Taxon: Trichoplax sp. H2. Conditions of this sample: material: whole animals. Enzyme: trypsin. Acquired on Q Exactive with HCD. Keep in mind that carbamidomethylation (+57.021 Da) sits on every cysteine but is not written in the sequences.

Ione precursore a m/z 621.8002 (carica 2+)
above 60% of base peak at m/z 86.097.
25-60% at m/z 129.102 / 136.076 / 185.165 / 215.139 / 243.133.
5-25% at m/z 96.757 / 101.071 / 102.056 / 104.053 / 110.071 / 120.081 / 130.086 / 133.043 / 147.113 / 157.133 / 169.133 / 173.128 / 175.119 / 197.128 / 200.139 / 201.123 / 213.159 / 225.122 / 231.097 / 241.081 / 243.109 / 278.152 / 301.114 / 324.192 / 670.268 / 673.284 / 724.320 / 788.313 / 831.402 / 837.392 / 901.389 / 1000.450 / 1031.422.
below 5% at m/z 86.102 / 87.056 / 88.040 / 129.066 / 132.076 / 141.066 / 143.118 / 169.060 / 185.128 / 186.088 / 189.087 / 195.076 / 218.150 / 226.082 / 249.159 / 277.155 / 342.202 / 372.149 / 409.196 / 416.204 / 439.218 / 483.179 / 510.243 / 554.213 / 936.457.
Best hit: ELVIDSM(ox)YEK
Chance of being right: 0.99
Alternatives: none in contention
PTMs: oxidation on M7
Elemental formula: C54H87N11O20S
Theoretical neutral mass: 1241.5850 Da
Mass error: +0.7 ppm
Explained intensity: 62%
Bond coverage: 6 of 9
Protein: Cyclic nucleotide-binding domain-containing protein (TRIADDRAFT_28339, B3S3K3)
Position in protein: 83-92
Observed mass: 1241.586 Da
Order not shown by the fragments: E1-L2, S6-M7, Y8-E9
Annotated peaks:
Imm-L/I	86.097
y1-H2O	129.102
a2	215.139
int(LV-CO)	185.165
Imm-Y	136.076
b2	243.133
y1	147.113
y6	788.313
a1	102.056
y7	901.389
y1-NH3	130.086
int(LV)	213.159
Imm-M	104.053
b3-H2O	324.192
y7-CH4SO	837.392
b2-H2O	225.122
y5	673.284
y8	1000.450
b3	342.202
y3	439.218
Imm-D	88.040